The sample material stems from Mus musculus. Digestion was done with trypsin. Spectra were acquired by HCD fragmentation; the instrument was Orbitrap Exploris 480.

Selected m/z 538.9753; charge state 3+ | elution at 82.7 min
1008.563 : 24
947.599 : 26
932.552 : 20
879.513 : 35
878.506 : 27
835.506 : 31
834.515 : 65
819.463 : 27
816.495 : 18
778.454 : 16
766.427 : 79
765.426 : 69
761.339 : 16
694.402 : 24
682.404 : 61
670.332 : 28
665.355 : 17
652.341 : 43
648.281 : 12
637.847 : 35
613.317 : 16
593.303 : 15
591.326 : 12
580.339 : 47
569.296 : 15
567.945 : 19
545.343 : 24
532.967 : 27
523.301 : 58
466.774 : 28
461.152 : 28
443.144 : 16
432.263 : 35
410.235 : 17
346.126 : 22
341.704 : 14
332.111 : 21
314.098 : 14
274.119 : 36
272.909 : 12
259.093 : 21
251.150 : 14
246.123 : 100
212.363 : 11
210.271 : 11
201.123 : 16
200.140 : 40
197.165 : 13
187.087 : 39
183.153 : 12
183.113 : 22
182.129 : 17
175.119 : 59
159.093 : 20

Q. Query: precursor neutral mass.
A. Neutral mass: 1613.904 Da; formula: (m/z − 1.00728) × 3.

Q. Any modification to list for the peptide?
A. Modifications to report: none.

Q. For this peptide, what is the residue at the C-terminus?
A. Arginine (R)

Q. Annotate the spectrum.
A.
y(1) +R: 175.119
y(4) +SGL: 432.263
y(5) +I: 545.343
y(6) +H: 682.404
y(6)^2: 341.704
y(7) +H: 819.463
y(7)^2: 410.235
y(8) +I: 932.552
y(8)^2: 466.774
y(11)^2 +GGI: 580.339
y(12)^2 +D: 637.847
y(13)^2 +L: 694.402
b(7)-H2O: 665.355
b(8)-H2O: 778.454
a(2): 200.140
p-H2O^3: 532.967

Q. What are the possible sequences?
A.
* QVLDGGIIHHISGLR 99%